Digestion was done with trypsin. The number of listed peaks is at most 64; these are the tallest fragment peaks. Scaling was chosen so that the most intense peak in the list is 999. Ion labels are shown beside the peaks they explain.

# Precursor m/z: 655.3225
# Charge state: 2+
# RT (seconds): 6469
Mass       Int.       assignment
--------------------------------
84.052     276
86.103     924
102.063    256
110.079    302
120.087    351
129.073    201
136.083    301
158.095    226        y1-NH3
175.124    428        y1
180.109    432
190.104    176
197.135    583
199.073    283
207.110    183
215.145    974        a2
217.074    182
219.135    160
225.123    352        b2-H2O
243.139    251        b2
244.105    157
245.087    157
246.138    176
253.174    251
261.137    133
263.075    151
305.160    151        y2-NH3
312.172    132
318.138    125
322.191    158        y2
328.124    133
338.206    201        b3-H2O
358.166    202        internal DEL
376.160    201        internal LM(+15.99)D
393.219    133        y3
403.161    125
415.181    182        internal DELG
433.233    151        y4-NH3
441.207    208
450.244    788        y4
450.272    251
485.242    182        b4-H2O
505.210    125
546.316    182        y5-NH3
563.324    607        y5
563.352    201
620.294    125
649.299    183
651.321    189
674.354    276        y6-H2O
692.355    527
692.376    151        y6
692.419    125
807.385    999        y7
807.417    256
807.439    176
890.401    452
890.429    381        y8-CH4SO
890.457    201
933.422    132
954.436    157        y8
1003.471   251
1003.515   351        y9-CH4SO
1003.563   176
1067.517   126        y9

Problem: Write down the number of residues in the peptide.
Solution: 11 residues long.

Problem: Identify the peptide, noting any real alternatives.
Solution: EILM(+15.99)DELGAFR (prob. 99%)

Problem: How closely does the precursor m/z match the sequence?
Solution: The m/z calculates to 655.3265, so the error is -6.1 ppm.